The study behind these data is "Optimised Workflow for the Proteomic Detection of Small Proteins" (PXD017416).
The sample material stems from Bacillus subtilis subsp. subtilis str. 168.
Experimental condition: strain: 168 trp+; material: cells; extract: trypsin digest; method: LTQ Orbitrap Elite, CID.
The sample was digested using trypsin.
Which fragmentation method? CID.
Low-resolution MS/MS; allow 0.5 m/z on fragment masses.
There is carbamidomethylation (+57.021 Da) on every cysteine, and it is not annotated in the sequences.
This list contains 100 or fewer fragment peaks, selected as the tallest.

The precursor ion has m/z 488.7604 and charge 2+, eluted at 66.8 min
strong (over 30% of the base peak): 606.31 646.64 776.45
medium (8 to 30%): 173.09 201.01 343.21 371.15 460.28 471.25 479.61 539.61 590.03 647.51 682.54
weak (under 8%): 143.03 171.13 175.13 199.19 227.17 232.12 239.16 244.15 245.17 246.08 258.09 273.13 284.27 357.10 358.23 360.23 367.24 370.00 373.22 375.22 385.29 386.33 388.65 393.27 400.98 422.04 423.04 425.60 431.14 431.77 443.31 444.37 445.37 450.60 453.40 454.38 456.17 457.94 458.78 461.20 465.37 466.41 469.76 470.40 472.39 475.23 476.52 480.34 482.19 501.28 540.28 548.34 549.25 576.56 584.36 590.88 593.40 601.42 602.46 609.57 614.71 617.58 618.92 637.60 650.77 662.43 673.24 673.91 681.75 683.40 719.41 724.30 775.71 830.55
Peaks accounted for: 606.31 = y5, 719.41 = y6 +I, 776.45 = y7 +G, 201.01 = b2 +SL, 258.09 = b3 +G, 371.15 = b4 +I, 830.55 = b8, 173.09 = a2, 343.21 = y3-NH3 or a4, 479.61 = precursor-H2O²⁺
Rank 1: SLGIDMNVK
Confidence: almost certain
Modifications: none
Elemental formula: C41H73N11O14S
Theoretical neutral mass: 975.5059 Da
Bond coverage: 4 of 8
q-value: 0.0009
Organism: Bacillus subtilis
Residues the ladder does not order: S1-L2, D5-V8